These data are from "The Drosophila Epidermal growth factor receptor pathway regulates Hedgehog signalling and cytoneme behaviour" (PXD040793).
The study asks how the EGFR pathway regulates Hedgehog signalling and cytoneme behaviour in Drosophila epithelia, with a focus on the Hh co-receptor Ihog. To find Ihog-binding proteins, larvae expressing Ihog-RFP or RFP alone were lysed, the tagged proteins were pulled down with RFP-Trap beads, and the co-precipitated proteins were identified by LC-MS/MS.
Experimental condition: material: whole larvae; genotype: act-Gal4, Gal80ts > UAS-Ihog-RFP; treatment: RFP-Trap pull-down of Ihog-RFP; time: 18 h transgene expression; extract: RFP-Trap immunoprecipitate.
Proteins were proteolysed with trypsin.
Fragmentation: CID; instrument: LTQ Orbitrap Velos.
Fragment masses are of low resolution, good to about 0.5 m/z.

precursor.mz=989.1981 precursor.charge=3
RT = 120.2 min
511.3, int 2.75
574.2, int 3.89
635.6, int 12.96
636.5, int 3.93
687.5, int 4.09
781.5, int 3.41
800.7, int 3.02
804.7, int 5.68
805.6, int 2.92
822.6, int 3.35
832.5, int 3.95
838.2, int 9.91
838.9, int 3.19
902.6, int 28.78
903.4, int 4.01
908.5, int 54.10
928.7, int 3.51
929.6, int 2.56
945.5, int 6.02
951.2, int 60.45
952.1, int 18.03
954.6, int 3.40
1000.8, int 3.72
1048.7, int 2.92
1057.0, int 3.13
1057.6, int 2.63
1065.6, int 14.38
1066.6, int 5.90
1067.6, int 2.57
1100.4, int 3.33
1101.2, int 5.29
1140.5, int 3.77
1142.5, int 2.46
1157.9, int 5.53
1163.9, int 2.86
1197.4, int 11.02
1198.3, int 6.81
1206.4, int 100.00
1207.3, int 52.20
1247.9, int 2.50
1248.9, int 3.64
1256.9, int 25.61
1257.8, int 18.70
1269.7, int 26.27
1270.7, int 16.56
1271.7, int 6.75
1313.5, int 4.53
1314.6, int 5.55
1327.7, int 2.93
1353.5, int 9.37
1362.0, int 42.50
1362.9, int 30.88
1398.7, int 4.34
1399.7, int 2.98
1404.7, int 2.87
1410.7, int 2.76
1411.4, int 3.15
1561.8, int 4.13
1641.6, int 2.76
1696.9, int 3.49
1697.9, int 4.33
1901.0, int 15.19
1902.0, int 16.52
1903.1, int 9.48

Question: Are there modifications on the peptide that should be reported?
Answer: No, there is none to report.

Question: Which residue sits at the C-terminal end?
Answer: K, lysine.

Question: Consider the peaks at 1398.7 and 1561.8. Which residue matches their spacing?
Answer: The gap is 163.1, which matches tyrosine (Y), residue mass 163.1.

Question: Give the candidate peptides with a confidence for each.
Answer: {"DKPLTPNSLVPLEYEPEDKLLAELNK": "99%"}

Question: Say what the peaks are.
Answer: 574.2 y5; 635.6 y11 2+; 687.5 y6; 781.5 y13 2+; 800.7 y7; 838.2 y22 3+; 902.6 y15 2+ or b24 3+; 908.5 y24 3+; 928.7 y8; 929.6 y8 iso1; 951.2 y16 2+; 1000.8 y17 2+; 1065.6 b10; 1066.6 b10 iso1; 1157.9 y20 2+; 1206.4 y21 2+; 1256.9 y22 2+; 1269.7 y11; 1270.7 y11 iso1; 1313.5 y23 2+; 1353.5 b24 2+; 1362.0 y24 2+; 1398.7 y12; 1399.7 y12 iso1; 1404.7 b13; 1561.8 y13; 1696.9 b15; 1697.9 b15 iso1; 1901.0 y16; 1902.0 y16 iso1

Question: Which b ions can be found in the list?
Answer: b10, b13, b15 and b24.